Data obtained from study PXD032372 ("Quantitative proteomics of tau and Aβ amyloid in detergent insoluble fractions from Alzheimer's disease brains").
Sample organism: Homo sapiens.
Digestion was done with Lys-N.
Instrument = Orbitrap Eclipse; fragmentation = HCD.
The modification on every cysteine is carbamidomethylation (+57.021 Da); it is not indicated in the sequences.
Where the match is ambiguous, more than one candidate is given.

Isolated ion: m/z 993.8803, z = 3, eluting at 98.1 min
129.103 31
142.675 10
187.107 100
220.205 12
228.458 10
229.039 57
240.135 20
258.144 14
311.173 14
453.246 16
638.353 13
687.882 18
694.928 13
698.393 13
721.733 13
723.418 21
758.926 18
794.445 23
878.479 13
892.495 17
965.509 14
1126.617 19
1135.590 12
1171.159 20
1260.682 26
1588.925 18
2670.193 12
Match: KVKAFLADPSAFVAAAPVAAATTAAPAAAAAPA (prob. 90%)
Intensity explained: 58%
Cleavages seen: 9 of 32
Protein: Large ribosomal subunit protein uL10 (RPLP0, P05388)
Observed mass: 2978.619 Da
Residues the ladder does not order: K1-F12, P17-V18, A19-A25, P26-A30, P32-A33
Peaks accounted for:
187.107  y2
794.445  b16 2+
723.418  b14 2+
1171.159  b25 2+
240.135  y3-H2O
1126.617  b24-H2O 2+
758.926  b15 2+
687.882  b13 2+
892.495  b18 2+
453.246  internal PAAAAA
258.144  y3
311.173  y4-H2O
965.509  y12-H2O
638.353  b12 2+